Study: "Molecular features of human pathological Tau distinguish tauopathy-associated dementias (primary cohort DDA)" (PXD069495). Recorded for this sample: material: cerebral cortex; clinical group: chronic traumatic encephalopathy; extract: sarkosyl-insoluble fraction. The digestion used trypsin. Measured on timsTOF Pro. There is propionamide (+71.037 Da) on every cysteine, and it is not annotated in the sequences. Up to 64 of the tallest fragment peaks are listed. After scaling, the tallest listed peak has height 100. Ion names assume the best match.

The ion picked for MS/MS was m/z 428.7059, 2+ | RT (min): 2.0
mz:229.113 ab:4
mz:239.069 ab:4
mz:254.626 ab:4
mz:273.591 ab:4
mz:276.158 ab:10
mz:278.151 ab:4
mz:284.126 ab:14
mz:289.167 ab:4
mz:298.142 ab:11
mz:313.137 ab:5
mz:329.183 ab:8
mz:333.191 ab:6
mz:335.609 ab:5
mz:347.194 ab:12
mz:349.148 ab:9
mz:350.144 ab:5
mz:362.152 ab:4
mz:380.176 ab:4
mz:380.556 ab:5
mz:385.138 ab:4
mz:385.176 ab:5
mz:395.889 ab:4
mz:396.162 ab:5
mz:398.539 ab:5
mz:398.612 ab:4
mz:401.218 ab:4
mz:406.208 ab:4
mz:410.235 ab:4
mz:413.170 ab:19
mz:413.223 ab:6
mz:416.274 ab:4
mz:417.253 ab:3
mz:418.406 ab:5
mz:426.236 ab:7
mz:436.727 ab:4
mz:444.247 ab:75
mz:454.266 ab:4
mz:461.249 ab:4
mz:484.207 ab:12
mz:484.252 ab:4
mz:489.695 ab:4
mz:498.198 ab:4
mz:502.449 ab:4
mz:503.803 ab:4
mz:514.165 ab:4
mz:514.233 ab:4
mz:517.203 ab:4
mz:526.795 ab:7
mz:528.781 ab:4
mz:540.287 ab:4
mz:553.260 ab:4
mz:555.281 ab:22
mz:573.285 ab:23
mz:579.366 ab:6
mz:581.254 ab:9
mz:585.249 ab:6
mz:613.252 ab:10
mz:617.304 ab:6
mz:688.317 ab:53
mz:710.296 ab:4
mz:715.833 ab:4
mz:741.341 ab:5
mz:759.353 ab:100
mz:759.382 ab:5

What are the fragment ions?
759.353	y7
444.247	y4
688.317	y6
573.285	y5
555.281	y5-H2O
413.170	b4
284.126	b3
347.194	y3
298.142	int(EPA)
276.158	y2
581.254	b6
329.183	y3-H2O
426.236	y4-H2O
385.176	a4
741.341	y7-H2O
710.296	b7
380.176	y7²⁺
553.260	a6

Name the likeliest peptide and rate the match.
- PADEPAEK, probability 99%